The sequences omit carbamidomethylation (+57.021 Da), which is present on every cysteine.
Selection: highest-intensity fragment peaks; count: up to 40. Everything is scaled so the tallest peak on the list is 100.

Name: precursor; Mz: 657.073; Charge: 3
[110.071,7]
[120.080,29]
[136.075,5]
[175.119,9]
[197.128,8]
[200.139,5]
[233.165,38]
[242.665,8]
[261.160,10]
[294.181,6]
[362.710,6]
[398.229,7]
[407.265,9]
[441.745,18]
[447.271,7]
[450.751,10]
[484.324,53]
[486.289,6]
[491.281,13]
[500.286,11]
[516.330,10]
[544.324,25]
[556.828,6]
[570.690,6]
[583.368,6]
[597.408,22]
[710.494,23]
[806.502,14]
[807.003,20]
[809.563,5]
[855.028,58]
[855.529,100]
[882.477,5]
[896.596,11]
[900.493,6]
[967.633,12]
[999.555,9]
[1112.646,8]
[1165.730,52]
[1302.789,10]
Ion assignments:
110.071	immonium H
120.080	immonium F
175.119	y1
197.128	int(PV)
233.165	a2
242.665	y4^2
261.160	b2
294.181	int(PPV)
407.265	int(PPVL)
447.271	int(PVLH)
484.324	y4
544.324	int(PPVLH)
583.368	y11^2
597.408	y5
710.494	y6
806.502	y15^2
807.003	y15^2 iso1
809.563	y7
855.028	y16^2
855.529	y16^2 iso1
896.596	y8
967.633	y9
1165.730	y11
1302.789	y12
Hits:
1. IFPPVLHPTASVLLPVLR, 99%
PTMs: none; Formula: C96H157N23O21; Explained intensity: 80%; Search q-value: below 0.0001; Protein: Oxidation resistance protein 1 (TGME49_209450, S8F8W3); Residues: 52-69; Observed mass: 1968.197 Da

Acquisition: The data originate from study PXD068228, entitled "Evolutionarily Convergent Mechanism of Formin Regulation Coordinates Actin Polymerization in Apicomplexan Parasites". Source species: Toxoplasma gondii ME49. Sample conditions: strain: ME49; extract: in-gel tryptic digest. Peptides were generated by digestion with trypsin. Note that the instrument was Orbitrap Eclipse.